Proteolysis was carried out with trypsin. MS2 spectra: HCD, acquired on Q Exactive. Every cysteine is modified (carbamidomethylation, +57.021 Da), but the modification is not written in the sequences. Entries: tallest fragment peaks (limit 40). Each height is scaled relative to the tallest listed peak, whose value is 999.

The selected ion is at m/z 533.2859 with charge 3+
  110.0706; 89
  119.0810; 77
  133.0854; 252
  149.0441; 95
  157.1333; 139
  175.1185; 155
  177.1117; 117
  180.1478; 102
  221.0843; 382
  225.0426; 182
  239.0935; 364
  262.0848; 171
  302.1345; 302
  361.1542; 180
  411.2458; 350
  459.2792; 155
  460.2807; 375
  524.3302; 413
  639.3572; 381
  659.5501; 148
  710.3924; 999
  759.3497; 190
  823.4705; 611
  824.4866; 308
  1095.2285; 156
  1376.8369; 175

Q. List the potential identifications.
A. M(ox)NVTEALIADIVHR - 99%

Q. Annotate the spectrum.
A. 175.12 (y1), 411.25 (y3), 524.33 (y4), 639.36 (y5), 710.39 (y6), 823.47 (y7), 262.08 (b2), 361.15 (b3), 302.13 (internal TEA), 110.07 (immonium H)

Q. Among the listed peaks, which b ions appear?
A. b2 and b3.

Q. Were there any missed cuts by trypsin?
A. The peptide contains none.

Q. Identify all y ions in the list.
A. y1, y3, y4, y5, y6 and y7.